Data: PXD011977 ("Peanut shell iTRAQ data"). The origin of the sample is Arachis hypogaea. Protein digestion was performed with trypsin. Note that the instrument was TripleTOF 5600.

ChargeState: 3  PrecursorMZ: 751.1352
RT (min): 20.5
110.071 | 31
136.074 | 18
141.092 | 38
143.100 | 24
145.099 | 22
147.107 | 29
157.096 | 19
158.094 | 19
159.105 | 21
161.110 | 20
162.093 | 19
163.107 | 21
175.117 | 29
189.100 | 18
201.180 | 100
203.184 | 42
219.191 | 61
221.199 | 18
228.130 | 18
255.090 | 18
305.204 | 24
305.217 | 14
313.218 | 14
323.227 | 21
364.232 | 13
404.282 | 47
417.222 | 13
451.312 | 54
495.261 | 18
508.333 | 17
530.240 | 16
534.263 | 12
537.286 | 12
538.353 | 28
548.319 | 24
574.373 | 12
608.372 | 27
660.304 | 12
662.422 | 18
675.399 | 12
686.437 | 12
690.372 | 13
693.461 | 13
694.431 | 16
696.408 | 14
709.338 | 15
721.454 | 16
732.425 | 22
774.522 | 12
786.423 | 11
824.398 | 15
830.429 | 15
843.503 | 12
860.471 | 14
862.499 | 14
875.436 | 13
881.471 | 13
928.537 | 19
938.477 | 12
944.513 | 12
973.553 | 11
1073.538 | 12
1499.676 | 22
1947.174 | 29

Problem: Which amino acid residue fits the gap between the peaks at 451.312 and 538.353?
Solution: The spacing of 87.041 matches serine (S), whose residue mass is 87.032.

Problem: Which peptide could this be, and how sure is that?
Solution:
#1 (itraq8)-VFGIIGK(itraq8)PVGHSK(itraq8) 99%

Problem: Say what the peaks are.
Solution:
m/z 451.312: y1
m/z 404.282: b1
m/z 110.071: immonium H
m/z 538.353: y2
m/z 608.372: b3
m/z 732.425: y4
m/z 928.537: y6
m/z 662.422: b7^2
m/z 721.454: b4
m/z 675.399: y3

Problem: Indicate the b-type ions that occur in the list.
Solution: b1, b3, b4 and b7.